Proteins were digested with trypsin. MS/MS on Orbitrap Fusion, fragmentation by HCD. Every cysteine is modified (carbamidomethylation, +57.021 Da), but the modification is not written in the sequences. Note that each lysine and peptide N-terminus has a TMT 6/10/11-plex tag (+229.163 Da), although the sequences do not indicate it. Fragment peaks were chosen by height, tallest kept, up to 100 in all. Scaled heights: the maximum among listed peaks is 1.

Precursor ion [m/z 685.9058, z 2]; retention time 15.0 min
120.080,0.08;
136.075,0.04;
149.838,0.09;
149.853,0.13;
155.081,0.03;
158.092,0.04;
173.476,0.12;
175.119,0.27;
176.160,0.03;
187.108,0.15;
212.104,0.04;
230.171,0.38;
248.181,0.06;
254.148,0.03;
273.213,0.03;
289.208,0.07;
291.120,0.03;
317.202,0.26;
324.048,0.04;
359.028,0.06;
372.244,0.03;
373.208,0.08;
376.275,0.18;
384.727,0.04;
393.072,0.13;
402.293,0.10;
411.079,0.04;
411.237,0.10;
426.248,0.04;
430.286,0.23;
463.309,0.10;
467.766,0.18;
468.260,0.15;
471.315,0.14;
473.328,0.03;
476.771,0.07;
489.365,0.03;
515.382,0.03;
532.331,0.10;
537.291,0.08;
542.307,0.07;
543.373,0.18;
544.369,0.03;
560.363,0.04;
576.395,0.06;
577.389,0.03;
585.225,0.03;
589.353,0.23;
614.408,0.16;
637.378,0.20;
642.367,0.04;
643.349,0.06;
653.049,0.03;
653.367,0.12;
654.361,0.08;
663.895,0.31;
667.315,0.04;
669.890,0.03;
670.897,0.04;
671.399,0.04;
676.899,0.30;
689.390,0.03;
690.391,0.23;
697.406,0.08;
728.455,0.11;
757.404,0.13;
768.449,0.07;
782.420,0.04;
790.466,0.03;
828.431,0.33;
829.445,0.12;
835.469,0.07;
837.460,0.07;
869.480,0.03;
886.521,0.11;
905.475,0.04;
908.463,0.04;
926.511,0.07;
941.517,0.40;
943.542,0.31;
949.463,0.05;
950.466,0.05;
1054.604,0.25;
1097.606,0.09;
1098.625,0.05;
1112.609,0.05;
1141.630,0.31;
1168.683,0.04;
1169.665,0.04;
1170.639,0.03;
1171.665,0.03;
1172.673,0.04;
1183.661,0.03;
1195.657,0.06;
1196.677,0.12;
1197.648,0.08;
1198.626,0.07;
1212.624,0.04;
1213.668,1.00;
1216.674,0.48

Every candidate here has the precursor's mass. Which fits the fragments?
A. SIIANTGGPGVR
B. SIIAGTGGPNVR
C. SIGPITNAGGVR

Candidate A. Matched fragment ions of the b and y series: 16 for A, 13 for B and 7 for C.

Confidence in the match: probable, 90%
Fragment matches:
158.09,y1-NH3+
175.12,y1+
212.10,int(GGP)
230.17,whole tag
254.15,int(PGV)
289.21,a1+
317.20,b1+
402.29,a2+
411.24,y4-NH3+
430.29,b2+
468.26,y5-NH3+
515.38,a3+
542.31,y6+
543.37,b3+
614.41,b4+
643.35,y7+
676.90,precursor-H2O++
728.46,b5+
757.40,y8+
828.43,y9+
869.48,b7-NH3+
886.52,b7+
926.51,b8-NH3+
941.52,y10+
943.54,b8+
1054.60,y11+
1097.61,b10+
1168.68,a11+
1196.68,b11+